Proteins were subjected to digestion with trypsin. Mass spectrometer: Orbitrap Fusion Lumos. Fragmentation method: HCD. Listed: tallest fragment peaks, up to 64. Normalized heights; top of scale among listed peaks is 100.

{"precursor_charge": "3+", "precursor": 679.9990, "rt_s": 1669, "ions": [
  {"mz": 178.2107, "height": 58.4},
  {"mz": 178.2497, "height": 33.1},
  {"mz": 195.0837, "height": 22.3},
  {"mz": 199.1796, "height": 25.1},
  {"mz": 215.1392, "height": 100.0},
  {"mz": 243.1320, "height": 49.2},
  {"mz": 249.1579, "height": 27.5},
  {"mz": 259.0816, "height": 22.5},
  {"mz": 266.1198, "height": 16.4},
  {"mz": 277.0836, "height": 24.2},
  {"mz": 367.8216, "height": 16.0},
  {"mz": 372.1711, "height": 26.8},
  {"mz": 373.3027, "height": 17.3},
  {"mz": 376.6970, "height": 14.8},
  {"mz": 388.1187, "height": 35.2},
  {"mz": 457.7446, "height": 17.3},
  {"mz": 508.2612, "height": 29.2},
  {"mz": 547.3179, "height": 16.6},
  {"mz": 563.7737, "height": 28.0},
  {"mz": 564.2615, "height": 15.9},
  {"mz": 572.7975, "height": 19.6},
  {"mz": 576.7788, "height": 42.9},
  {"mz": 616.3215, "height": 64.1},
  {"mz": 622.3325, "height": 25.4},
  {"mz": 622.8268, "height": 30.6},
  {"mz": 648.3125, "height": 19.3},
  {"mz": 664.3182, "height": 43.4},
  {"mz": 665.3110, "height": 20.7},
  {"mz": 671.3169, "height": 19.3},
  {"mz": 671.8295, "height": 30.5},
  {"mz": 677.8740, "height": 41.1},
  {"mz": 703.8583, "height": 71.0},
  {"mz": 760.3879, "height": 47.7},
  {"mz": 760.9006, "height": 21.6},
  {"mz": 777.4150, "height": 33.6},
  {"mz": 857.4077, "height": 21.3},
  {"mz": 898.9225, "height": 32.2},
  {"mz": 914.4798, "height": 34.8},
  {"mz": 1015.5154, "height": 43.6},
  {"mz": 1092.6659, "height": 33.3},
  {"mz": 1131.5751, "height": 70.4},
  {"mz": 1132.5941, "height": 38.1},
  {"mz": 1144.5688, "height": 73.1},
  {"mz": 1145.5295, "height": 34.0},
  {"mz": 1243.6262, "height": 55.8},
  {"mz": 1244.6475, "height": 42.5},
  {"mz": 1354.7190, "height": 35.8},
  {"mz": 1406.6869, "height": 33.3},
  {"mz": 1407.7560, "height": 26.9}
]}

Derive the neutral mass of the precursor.
The m/z less the proton mass (1.00728), all multiplied by 3, is 2036.975 Da.

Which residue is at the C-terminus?
Lysine, written K.

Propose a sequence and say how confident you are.
1. LEEM(+15.99)IYVETHLNNTSTK | 99%

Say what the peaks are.
215.1392  a2
1144.5688  y10
703.8583  y12++
1243.6262  y11
243.1320  b2
760.3879  y13++
1015.5154  y9
664.3182  y6
914.4798  y8
777.4150  y7
1406.6869  y12
508.2612  y9++
563.7737  y10-H2O++
372.1711  b3
277.0836  internal EM(+15.99)
457.7446  y8++
564.2615  y10-NH3++

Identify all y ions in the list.
y6, y7, y8, y9, y10, y11, y12 and y13.

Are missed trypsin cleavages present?
None were missed.

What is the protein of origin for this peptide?
Uncharacterized protein (I4F81_005541, A0ACC3BYM7, Pyropia yezoensis), residues 318 to 334.